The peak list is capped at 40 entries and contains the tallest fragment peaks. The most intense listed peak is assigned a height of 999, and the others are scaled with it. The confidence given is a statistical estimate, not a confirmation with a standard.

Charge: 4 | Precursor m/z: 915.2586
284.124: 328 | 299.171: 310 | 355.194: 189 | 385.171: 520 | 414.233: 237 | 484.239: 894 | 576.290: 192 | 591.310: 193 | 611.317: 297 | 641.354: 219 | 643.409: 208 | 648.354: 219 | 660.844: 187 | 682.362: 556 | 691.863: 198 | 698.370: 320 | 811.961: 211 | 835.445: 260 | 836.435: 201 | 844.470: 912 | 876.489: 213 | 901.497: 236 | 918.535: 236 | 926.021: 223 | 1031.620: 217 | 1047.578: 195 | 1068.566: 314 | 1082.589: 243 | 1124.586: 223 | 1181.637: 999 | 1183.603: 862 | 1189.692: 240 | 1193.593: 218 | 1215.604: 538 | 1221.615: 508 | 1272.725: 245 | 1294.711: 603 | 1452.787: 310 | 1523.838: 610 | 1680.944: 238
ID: TPADVPKSTNIGISLASGVVAGVASAIISHPADTLLSK [90%]
Molecular formula: C161H273N43O53
Explained intensity: 54%
Backbone bonds with an ion: 12 of 37
Species: Phaeodactylum tricornutum
Order not fixed by the main ion series: T1-D4, P6-K7, S8-I11, S14-L15, A16-G22, S25-I28, S29-H30, P31-K38
Peak labels: 844.470 is y8 | 1068.566 is y10 +SH | 1452.787 is y14 | 1523.838 is y15 +A | 811.961 is y16++ +V | 1082.589 is y23++ | 385.171 is b4 | 484.239 is b5 +V | 355.194 is b7++ +PK | 1124.586 is b11 | 1181.637 is b12 +G | 591.310 is b12++ | 1294.711 is b13 +I | 414.233 is y8-NH3++ | 682.362 is b14-H2O++ | 284.124 is internal PAD | 299.171 is internal AGVA

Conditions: This one is from Phaeodactylum tricornutum. The sample: material: cells. Enzyme used for proteolysis: trypsin. The data come from Q Exactive Plus.